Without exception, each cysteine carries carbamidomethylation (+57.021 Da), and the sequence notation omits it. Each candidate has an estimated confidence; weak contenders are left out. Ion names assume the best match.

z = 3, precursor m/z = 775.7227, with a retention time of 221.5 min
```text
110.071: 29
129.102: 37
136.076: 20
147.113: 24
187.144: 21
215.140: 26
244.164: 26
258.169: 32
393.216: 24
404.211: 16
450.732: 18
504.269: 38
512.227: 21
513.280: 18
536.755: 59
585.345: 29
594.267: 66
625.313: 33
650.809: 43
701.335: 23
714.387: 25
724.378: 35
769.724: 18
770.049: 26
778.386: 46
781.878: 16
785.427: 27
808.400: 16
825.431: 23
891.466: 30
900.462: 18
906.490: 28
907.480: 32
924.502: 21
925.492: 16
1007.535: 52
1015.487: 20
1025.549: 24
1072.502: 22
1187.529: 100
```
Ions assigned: y1 (147.113) | y2 (244.164) | y5 (585.345) | y6 (714.387) | y7 (785.427) | y7(2+) (393.216) | y8 (900.462) | y8(2+) (450.732) | y9 (1015.487) | y10 (1072.502) | y10(2+) (536.755) | y11 (1187.529) | y11(2+) (594.267) | y12(2+) (650.809) | y13(2+) (701.335) | y17(2+) (907.480) | b4 (512.227) | b5 (625.313) | b6 (724.378) | b7 (825.431) | b8 (924.502) | b9 (1025.549) | b9(2+) (513.280) | y1-H2O (129.102) | b7-H2O(2+) (404.211) | b8-H2O (906.490) | b9-H2O (1007.535) | b9-H2O(2+) (504.269) | precursor-H2O(3+) (769.724) | precursor-NH3(3+) (770.049) | int(TI-CO) (187.144) | int(TI) (215.140) | Imm-H (110.071)
Top candidate: CTIHIVTVTIN(+0.98)GDDAENARPK
Posterior probability: 0.99
Lower-ranked matches: none in contention
Modified residues: deamidation on N11 | Formula: C97H161N29O35S | Calculated mass: 2324.1431 Da | Share of listed intensity explained: 85% | Backbone bonds with an ion: 15 of 20 | Source protein: ADP-sugar pyrophosphatase (NUDT5, Q9UKK9) | Protein's organism: Homo sapiens | Measured neutral mass: 2324.146 Da

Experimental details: The sample was prepared from Homo sapiens. Conditions of this sample: extract: multidrug inhibitor bead kinase enrichment; method: 2 m monolithic silica-C18 column, Q Exactive. Peptides were fragmented with HCD.